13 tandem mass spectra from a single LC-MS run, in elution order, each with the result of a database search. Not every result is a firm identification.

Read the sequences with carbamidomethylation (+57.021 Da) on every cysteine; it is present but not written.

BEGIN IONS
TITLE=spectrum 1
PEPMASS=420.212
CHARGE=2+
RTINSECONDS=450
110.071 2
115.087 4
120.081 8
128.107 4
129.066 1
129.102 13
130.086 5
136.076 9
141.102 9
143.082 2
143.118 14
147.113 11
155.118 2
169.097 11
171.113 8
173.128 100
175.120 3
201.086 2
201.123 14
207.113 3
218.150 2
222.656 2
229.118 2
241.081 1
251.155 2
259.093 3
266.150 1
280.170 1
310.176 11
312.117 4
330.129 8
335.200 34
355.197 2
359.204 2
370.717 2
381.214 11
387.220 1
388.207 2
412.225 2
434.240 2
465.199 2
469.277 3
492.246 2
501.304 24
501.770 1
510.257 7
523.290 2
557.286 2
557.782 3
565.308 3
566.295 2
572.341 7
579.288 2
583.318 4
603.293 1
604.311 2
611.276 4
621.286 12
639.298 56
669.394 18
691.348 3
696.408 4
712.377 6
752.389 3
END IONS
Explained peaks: a(2) (173.13), y(5) (639.30), b(2) (201.12), y(1)-H2O (129.10), y(5)-H2O (621.29), y(2) (310.18), y(1) (147.11), y(3) (381.21), immonium Y (136.08), int. EEA (330.13), y(4) (510.26), y(1)-NH3 (130.09), int. EEA-H2O (312.12), y(6) (752.39), int. EE (259.09), y(4)-H2O (492.25), int. EA (201.09), int. EE-H2O (241.08)
Assignment: SIEEAYK
Match confidence: very strong, 98%
Further peaks fit a co-eluting peptide: VAPAPSVAK, charge 2, m/z 420.25; its peaks: b(2) (171.11), y(2) (218.15), y(5) (501.30), b(6) (523.29), y(6) (572.34), y(7) (669.39)

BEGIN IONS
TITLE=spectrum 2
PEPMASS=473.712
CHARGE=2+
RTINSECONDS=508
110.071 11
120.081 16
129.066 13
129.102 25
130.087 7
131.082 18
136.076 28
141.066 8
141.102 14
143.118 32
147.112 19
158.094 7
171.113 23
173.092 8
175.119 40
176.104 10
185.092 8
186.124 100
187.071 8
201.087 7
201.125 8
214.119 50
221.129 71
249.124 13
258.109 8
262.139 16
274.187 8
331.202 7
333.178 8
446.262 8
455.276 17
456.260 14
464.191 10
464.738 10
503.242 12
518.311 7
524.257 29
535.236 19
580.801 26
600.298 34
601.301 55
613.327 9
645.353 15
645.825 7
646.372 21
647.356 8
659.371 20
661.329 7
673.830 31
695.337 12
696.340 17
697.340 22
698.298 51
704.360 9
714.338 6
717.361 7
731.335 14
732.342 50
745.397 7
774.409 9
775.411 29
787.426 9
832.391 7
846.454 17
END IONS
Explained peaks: none made
Assignment: no peptide assigned

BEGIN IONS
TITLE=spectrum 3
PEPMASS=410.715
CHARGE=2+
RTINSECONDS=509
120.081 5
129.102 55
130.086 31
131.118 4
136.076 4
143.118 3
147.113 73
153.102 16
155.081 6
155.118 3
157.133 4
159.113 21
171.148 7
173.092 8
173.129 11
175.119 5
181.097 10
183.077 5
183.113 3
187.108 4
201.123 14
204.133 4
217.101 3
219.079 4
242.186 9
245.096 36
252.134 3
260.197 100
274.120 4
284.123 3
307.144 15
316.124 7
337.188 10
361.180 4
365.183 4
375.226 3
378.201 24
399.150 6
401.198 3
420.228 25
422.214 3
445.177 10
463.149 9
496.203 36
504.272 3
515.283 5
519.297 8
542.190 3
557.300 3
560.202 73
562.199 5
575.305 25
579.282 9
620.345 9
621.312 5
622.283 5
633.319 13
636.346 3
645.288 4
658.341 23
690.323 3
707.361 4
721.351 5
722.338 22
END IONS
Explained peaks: y(1) (147.11), y(1)-H2O (129.10), y(1)-NH3 (130.09), y(3) (420.23), y(2) (307.14), y(6)-H2O++ (337.19), y(5) (620.35), y(4) (519.30), a(2) (173.09), b(2)-H2O (183.08), b(3)-H2O (284.12)
Assignment: EATVLCK
Match confidence: strong, 85%

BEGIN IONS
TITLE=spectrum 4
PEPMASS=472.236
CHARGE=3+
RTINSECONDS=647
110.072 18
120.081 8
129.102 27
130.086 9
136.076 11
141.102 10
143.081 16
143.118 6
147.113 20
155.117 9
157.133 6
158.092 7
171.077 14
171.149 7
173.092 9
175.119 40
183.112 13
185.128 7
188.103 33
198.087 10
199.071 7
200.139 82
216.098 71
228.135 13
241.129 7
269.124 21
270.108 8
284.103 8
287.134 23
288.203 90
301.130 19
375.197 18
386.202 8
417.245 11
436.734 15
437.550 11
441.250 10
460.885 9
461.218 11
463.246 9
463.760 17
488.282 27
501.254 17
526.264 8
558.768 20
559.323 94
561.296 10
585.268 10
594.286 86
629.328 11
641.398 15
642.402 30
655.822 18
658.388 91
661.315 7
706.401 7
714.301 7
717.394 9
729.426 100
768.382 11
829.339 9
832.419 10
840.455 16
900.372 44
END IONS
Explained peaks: y(2) (288.20), y(10)++ (594.29), a(2) (200.14), y(1) (175.12), y(9)++ (558.77), y(8)++ (501.25), y(7)++ (436.73), b(2) (228.14), y(5) (629.33), y(3)-NH3 (386.20), y(1)-NH3 (158.09)
Assignment: NIADESRPEDIR
Match confidence: very strong, 98%
Further peaks fit a co-eluting peptide: NTAVAIAER, charge 2, m/z 472.76; its peaks: b(2) (216.10), b(3) (287.13), y(3) (375.20), y(4) (488.28), y(5) (559.32), y(6) (658.39), y(7) (729.43)

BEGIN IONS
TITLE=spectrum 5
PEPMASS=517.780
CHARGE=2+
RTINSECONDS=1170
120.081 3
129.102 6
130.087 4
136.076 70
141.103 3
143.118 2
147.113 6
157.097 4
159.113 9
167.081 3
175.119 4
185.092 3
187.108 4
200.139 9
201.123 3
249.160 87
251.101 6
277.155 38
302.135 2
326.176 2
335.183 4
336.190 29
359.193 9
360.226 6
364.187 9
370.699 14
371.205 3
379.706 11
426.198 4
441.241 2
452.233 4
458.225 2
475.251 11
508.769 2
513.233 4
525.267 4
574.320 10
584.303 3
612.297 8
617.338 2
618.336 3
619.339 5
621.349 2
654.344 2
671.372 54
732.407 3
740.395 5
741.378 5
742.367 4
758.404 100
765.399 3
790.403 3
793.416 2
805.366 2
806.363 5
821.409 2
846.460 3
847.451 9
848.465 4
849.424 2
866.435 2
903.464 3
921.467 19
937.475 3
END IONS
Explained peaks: none made
Assignment: no reliable match

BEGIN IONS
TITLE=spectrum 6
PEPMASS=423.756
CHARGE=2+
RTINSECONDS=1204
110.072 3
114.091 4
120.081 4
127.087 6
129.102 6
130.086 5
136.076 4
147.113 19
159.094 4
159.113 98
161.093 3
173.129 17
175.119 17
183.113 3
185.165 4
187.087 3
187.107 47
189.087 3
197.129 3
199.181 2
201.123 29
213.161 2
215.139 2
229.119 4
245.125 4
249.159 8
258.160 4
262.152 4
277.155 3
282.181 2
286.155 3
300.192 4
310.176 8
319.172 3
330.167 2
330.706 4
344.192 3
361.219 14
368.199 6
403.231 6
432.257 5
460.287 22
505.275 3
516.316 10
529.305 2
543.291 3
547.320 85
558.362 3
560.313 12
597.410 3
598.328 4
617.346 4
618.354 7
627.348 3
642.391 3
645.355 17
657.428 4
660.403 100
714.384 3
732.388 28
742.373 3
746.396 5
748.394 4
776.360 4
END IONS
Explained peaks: y(6) (660.40), a(2) (159.11), y(5) (547.32), b(2) (187.11), int. SL (201.12), y(4) (460.29), int. SL-CO (173.13), y(1) (175.12), y(6)++ (330.71), b(3) (300.19), int. SL-H2O (183.11), int. ST (189.09), y(6)-H2O (642.39), int. TL-H2O (197.13), int. ST-CO (161.09), b(3)-H2O (282.18), int. TL (215.14), y(5)-H2O (529.31)
Assignment: VSLSTLAR
Match confidence: weak, 50%

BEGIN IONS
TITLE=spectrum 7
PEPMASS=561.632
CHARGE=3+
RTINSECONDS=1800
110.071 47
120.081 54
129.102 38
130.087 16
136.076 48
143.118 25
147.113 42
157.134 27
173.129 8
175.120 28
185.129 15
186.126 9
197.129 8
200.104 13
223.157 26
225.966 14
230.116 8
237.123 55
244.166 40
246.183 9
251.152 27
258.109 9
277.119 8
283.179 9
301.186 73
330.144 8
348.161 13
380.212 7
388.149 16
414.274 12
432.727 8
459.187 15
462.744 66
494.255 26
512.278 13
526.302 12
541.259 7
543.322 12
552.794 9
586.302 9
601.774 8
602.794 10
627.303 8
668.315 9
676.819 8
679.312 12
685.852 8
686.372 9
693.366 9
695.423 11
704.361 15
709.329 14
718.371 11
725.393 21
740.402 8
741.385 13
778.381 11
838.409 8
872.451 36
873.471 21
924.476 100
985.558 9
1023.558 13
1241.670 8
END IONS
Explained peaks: y(8) (924.48), y(8)++ (462.74), immonium F (120.08), immonium H (110.07), y(1) (147.11), y(1)-H2O (129.10), a(2) (157.13), y(1)-NH3 (130.09), b(2) (185.13), b(7)-H2O (741.39), y(9)++ (512.28), y(9) (1023.56), y(2) (246.18), y(5)-NH3 (586.30), y(6) (740.40), y(11) (1241.67), y(12)++ (685.85)
Assignment: LAQEFAVPSHVEEVK
Match confidence: strong, 95%

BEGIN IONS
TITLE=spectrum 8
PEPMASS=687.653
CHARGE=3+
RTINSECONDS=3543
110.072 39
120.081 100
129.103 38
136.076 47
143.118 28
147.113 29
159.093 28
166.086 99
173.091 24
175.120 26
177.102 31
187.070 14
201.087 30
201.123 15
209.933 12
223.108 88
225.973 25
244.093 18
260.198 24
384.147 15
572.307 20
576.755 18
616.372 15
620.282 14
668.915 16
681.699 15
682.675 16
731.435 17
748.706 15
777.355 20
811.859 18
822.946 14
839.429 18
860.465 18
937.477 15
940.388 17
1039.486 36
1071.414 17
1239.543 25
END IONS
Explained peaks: none made
Assignment: unknown

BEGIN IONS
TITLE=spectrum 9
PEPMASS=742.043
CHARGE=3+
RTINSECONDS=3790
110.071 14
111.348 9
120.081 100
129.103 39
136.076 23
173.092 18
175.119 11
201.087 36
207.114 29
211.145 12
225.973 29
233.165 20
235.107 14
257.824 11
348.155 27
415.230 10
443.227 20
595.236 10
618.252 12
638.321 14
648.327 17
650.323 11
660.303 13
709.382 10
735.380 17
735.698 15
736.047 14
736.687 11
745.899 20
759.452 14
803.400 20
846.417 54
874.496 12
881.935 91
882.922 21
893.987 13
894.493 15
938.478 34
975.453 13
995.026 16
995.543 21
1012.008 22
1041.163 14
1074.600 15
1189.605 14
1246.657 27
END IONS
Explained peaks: none made
Assignment: unassigned

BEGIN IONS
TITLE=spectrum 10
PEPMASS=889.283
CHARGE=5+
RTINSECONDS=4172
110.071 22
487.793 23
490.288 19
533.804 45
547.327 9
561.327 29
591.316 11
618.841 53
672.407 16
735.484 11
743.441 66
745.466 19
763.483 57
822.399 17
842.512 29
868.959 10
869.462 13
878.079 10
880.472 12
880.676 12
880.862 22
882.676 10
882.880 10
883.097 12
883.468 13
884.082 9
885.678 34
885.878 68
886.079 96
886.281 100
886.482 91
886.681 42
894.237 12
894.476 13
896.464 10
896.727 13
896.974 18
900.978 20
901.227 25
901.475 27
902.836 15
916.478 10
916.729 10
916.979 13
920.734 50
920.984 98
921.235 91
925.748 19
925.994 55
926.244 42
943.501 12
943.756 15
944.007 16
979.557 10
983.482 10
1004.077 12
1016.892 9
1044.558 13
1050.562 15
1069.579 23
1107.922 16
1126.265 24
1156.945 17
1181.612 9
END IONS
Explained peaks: none made
Assignment: unassigned

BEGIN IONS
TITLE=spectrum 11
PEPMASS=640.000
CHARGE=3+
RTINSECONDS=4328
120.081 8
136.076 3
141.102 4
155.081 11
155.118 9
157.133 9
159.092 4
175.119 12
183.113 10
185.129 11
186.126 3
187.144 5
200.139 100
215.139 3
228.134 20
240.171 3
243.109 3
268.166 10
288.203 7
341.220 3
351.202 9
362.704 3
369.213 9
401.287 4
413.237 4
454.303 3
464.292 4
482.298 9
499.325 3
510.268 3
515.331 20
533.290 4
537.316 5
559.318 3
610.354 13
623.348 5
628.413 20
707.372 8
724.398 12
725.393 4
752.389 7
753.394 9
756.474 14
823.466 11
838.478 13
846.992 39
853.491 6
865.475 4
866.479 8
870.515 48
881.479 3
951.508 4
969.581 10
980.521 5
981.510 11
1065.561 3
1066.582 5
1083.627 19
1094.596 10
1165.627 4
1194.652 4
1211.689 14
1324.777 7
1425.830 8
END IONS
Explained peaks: none made
Assignment: no reliable match
A peptide near this m/z would explain some peaks: NIPGITLQNVNQLNLLR, charge 3, m/z 640.70; its peaks: y(1) (175.12), b(2) (228.13), y(2) (288.20), y(3) (401.29), y(4) (515.33), y(5) (628.41), y(6) (756.47), y(7) (870.52), y(8) (969.58), y(9) (1083.63), y(10) (1211.69), y(11) (1324.78)

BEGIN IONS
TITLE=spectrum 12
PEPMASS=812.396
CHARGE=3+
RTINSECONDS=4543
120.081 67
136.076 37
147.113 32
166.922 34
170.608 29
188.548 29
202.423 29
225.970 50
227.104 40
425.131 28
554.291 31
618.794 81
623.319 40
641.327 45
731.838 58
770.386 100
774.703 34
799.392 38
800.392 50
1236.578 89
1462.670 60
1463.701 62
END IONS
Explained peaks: none made
Assignment: no confident match

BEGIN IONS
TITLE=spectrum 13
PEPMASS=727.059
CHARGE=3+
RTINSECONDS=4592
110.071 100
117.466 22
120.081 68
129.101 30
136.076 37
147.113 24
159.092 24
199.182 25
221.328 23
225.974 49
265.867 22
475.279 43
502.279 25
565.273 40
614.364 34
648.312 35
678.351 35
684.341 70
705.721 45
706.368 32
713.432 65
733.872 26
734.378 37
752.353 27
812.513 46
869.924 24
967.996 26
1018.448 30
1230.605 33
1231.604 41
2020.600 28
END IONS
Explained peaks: immonium H (110.07), b(11)++ (684.34), y(7) (713.43), y(8) (812.51), parent-CH4SO+++ (705.72), y(9)++ (475.28), b(10) M+1 (1231.60), b(12)++ M+1 (734.38), y(6) (614.36), b(10) (1230.61), b(8) (1018.45), b(12)++ (733.87)
Assignment: DDIM(+15.99)RLEEIVHVVIATPGR
Match confidence: strong, 90%

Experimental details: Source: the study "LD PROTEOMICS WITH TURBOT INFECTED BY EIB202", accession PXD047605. The biological source of the sample is Scophthalmus maximus. Turbot were injected intraperitoneally with PBS, live Edwardsiella piscicida EIB202, or inactivated EIB202 to test how immune stimulation changes the liver lipid droplet proteome. Liver lipid droplets were isolated 48 hours after injection and analysed by label-free quantitative proteomics. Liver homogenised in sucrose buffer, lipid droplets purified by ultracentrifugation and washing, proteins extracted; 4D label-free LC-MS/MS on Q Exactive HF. Conditions of this sample: material: liver lipid droplets; time: 48 hours post-injection; treatment: PBS injection (control). Peptides were generated by digestion with trypsin. Fragmentation: HCD; instrument: Q Exactive HF.